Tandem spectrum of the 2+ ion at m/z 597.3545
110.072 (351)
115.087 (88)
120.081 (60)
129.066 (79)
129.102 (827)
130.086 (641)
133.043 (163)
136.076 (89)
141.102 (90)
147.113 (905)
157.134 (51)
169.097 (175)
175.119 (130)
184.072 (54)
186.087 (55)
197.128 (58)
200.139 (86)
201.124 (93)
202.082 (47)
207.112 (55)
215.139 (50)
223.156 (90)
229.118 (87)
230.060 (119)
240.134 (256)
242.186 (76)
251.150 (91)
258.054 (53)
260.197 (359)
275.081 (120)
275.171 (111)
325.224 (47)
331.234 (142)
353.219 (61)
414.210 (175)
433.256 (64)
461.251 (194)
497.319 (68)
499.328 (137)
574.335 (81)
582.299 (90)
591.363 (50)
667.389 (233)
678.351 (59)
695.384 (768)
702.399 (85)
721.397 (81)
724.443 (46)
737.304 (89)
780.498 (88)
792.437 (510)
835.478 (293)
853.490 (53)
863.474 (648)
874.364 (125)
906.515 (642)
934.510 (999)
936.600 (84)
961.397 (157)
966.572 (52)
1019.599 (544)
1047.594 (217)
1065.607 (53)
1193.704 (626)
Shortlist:
1. AADRPALPAALK [very strong, 99%]
Modifications: none; Error: +1.4 ppm; Explained intensity: 74%; Bonds covered: 8 of 11; Observed mass: 1192.694 Da
Assignments: 934.510 b10, 147.113 y1, 129.102 y1-H2O, 695.384 b7, 863.474 b9, 906.515 a10, 130.086 y1-NH3, 1193.704 precursor, 1019.599 a11, 792.437 b8, 260.197 y2, 835.478 a9, 240.134 internal PAA, 667.389 a7, 1047.594 b11, 169.097 internal PA, 414.210 b4, 331.234 y3, 499.328 y5, 582.299 b6, 141.102 internal PA-CO, 780.498 y8, 115.087 a2, 936.600 y9, 242.186 y2-H2O, 353.219 internal ALPA, 678.351 b7-NH3

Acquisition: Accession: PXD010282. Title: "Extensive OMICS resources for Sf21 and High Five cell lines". The study's record names Spodoptera frugiperda and Trichoplusia ni. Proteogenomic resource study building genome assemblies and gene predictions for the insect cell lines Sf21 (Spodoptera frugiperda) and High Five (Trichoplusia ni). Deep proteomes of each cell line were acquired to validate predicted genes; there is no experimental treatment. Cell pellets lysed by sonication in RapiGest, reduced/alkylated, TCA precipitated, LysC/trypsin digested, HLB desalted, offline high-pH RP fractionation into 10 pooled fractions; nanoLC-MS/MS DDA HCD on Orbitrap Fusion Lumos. Experimental condition: strain: Sf21; material: cells; extract: tryptic peptides, high pH reversed-phase prefractionated; method: MaxQuant Andromeda peak list, HCD FTMS. Enzyme used for proteolysis: trypsin. Note that fragments of known charge are reported as if singly charged.